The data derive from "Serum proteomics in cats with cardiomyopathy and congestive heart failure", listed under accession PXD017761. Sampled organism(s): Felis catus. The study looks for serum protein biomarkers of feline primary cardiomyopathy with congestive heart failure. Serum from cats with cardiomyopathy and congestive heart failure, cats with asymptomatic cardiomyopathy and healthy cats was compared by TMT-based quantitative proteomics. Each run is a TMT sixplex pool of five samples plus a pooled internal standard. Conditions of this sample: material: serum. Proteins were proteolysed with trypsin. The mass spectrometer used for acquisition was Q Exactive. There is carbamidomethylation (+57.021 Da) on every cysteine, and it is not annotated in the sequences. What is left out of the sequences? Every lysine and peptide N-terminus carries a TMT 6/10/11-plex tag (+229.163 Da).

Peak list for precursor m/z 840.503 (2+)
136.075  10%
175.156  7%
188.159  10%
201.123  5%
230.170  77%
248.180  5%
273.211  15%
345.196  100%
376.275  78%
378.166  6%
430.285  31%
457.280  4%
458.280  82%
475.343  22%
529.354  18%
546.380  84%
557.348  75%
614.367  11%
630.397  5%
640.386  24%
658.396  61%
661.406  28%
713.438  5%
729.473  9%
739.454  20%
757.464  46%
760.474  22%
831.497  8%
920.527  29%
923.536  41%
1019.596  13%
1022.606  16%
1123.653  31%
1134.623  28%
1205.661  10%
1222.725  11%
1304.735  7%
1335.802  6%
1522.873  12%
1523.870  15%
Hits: {"DLVTVYVDAVK": 0.99}
Monoisotopic mass: 1678.9911 Da | Cleavages seen: 10 of 10 | Organism: Felis catus | Precursor neutral mass: 1678.991 Da | Residues whose order the peaks leave open: none
Annotation: 136.075 is immonium Y, 201.123 is VT internal, 230.170 is whole tag, 345.196 is b1, 376.275 is y1, 378.166 is YVD internal, 430.285 is a2, 458.280 is b2, 475.343 is y2, 529.354 is a3, 546.380 is y3, 557.348 is b3, 630.397 is a4, 640.386 is b4-H2O, 658.396 is b4, 661.406 is y4, 729.473 is a5, 739.454 is b5-H2O, 757.464 is b5, 760.474 is y5, 831.497 is parent-H2O++, 920.527 is b6, 923.536 is y6, 1019.596 is b7, 1022.606 is y7, 1123.653 is y8, 1134.623 is b8, 1205.661 is b9, 1222.725 is y9, 1304.735 is b10, 1335.802 is y10